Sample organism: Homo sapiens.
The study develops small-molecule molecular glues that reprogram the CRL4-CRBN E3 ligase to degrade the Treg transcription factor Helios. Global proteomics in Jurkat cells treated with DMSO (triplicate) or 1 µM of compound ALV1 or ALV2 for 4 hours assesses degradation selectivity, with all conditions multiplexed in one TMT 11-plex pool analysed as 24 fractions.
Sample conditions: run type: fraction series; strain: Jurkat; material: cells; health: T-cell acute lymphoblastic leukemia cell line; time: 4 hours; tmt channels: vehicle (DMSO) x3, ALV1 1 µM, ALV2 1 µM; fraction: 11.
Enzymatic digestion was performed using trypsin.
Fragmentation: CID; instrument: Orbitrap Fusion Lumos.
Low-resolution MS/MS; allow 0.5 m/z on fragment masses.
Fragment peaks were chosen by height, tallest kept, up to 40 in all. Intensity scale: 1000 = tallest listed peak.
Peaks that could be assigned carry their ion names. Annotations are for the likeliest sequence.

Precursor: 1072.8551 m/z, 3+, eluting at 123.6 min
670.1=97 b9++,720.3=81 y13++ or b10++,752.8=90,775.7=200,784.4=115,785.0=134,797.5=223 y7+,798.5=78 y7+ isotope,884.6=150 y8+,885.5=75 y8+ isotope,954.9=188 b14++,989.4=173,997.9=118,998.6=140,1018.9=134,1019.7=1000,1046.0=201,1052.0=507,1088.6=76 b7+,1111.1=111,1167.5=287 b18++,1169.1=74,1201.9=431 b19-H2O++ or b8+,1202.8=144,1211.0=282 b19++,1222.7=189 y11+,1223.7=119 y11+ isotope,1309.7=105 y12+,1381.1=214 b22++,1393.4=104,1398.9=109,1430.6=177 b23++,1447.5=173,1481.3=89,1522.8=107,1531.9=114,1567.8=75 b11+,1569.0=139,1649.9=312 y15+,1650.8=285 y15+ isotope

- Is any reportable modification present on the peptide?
  Affirmative: a TMT 6/10/11-plex tag on the N-terminus and oxidation on M2.

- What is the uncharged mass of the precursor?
  Evaluating 3 × (m/z − 1.00728) gives 3215.543 Da.

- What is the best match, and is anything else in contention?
  [+229.1629]-EM[+15.9949]EPLGWIHTQPNESPQLSPQDVTTH
Match confidence: 98%
Alternative assignments: none found

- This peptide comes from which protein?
  Pre-mRNA-processing-splicing factor 8 (PRPF8, Q6P2Q9), residues 2171 to 2196.

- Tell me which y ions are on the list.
  y7, y8, y11, y12 and y15.

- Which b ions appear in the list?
  b7, b9, b11, b14, b18, b19, b22 and b23.